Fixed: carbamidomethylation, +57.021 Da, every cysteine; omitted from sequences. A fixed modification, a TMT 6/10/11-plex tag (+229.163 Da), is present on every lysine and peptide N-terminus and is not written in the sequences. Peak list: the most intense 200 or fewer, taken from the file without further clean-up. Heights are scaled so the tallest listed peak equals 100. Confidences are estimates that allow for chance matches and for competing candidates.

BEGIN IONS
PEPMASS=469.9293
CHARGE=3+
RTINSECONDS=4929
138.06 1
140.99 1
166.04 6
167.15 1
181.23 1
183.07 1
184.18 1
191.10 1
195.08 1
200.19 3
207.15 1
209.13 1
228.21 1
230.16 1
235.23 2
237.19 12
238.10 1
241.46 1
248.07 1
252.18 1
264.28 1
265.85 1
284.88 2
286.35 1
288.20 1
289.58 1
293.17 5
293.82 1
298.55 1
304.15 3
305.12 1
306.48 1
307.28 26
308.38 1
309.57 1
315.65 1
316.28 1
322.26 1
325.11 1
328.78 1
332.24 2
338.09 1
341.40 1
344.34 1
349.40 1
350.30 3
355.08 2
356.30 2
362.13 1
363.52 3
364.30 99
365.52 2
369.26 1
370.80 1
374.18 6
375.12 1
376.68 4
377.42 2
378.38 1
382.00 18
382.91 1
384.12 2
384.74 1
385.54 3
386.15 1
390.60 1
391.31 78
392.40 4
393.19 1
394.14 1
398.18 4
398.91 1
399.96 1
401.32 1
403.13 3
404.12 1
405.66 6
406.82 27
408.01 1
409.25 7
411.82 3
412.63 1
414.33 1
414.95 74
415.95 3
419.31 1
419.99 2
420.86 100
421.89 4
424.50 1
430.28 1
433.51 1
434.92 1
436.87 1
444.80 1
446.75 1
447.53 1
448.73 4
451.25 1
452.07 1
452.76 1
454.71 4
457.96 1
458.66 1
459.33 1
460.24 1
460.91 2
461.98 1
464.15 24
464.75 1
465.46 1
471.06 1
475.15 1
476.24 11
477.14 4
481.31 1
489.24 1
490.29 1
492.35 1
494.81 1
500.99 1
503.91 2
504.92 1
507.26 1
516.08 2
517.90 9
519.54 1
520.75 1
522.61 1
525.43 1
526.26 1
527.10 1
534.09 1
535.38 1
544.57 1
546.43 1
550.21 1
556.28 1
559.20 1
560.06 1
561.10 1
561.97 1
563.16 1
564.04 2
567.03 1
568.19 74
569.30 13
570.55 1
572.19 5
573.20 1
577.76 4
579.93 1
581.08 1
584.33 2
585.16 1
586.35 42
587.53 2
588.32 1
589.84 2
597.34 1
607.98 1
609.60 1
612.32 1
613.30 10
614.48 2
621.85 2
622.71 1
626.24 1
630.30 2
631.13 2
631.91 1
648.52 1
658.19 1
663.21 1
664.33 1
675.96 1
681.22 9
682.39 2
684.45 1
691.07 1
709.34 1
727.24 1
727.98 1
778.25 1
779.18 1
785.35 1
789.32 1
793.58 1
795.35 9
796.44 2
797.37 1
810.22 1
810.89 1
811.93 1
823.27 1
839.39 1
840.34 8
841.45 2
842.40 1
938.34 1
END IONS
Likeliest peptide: FVHNLPPHAF
P(correct): 99%
Molecular formula: C66[13C]4H99N16[15N]O14
Explained intensity: 73%
Backbone bonds with an ion: 7 of 9
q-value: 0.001
Precursor neutral mass: 1406.766 Da
Cleavage: one end was not made by the enzyme
Assignments:
y1	166.04
y2	237.19
b3 2+	307.28
b4 2+	364.30
y3	374.18
y3 isotope	375.12
b8 3+	391.31
y7 2+	398.18
b9 3+	414.95
b5 2+	420.86
precursor-H2O 3+	464.15
b2	476.24
b2 isotope	477.14
b7 2+	517.90
y5	568.19
y5 isotope	569.30
b8 2+	586.35
b3	613.30
b3 isotope	614.48
y6	681.22
y6 isotope	682.39
y7	795.35
y7 isotope	796.44
b5	840.34
b5 isotope	841.45

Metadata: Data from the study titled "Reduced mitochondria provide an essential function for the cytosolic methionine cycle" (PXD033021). Taxon: Paratrimastix pyriformis. Conditions of this sample: material: cells; tmt channels: differential centrifugation subcellular fractions (LOPIT). The digesting enzyme was trypsin. Instrument = Orbitrap Fusion; fragmentation = CID. Expect fragment mass errors of up to 0.5 m/z.